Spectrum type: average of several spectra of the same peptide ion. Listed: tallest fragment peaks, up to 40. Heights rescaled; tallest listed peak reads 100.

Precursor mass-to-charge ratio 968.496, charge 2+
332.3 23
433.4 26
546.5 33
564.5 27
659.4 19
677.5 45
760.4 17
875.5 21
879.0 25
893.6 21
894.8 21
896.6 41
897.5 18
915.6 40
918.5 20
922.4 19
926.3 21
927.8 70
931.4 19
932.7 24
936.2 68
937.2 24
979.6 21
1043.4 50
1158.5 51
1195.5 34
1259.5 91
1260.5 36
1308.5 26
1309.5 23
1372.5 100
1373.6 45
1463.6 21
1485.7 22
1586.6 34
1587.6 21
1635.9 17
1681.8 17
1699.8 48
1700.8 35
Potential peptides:
#1 HVLTILTDM[Oxidation]TSYADALR [almost certain]
Intensity explained: 63% | Stretches of unproven order: H1-V2, T10-R17
Assigned peaks:
* 896.6 = y8+
* 1043.4 = y9+
* 1158.5 = y10+
* 1259.5 = y11+
* 1372.5 = y12+
* 1485.7 = y13+
* 1586.6 = y14+
* 1699.8 = y15+
* 564.5 = b5+
* 677.5 = b6+
* 893.6 = b8+
* 1681.8 = y15-H2O+
* 332.3 = b3-H2O+
* 433.4 = b4-H2O+
* 546.5 = b5-H2O+
* 659.4 = b6-H2O+
* 760.4 = b7-H2O+
* 875.5 = b8-H2O+
* 897.5 = y8+ 13C
* 1260.5 = y11+ 13C
* 1373.6 = y12+ 13C
* 1587.6 = y14+ 13C
* 1700.8 = y15+ 13C

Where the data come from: Material from Schizosaccharomyces pombe was analysed. The spectra were recorded with CID fragmentation. Fragment tolerance: 0.5 m/z.